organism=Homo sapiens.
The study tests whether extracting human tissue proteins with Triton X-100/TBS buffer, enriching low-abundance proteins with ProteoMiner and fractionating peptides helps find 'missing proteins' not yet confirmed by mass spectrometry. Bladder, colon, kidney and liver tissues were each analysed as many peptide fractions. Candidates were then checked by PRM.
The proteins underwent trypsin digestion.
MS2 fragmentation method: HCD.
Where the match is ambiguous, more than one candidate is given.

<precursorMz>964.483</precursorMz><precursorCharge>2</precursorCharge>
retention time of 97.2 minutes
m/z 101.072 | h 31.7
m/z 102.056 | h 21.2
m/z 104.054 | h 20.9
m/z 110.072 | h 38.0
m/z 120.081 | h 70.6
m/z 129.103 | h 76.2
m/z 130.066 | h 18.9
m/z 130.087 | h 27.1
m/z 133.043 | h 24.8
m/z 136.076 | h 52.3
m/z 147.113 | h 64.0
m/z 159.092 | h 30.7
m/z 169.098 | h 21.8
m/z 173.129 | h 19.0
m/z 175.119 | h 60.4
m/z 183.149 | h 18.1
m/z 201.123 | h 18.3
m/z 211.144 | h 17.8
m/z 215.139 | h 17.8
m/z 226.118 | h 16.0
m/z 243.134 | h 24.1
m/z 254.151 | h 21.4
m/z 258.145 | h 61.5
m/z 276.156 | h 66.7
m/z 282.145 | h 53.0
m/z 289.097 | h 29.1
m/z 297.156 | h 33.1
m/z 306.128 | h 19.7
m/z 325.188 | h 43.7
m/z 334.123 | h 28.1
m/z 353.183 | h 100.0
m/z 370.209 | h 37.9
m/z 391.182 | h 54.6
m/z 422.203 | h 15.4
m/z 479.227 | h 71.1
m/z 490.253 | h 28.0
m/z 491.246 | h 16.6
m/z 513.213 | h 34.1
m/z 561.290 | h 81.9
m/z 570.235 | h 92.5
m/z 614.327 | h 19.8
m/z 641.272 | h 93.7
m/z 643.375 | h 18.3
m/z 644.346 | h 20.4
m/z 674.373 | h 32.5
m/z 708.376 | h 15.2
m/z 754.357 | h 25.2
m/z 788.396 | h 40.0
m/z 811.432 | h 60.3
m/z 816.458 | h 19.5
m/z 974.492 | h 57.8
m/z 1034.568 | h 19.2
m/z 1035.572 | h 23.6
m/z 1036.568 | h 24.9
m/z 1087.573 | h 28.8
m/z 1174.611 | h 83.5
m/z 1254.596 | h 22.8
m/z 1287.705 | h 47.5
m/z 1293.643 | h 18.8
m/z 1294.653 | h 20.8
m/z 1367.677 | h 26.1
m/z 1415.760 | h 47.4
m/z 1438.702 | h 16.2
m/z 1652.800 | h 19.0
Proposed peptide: [Gln->pyro-Glu]-QGLAC[Carbamidomethyl]GALSLYHIAVDEK, firm, 99%
Mods: cyclisation to pyroglutamate on the N-terminus and carbamidomethylation on C5 | Chemical formula: C85H134N22O27S | Species: Homo sapiens | Stretches of unproven order: Q1-L3
Peak annotations:
y1 147.113
y2 276.156
y3 391.182
y4 490.253
y5 561.290
y6 674.373
y7 811.432
y8 974.492
y9 1087.573
y10 1174.611
y11 1287.705
y11^2 644.346
y13 1415.760
y13^2 708.376
y14^2 788.396
b3 282.145
b4 353.183
b5 513.213
b6 570.235
b7 641.272
b8 754.357
b12 1254.596
b13 1367.677
b16 1652.800
y1-H2O 129.103
y1-NH3 130.087
y2-H2O 258.145
a3 254.151
a4 325.188
int. LS-CO 173.129
int. LS 201.123
int. AC[Carbamidomethyl]G 289.097
Q immonium 101.072
E immonium 102.056
H immonium 110.072
C(cam) immonium 133.043
Y immonium 136.076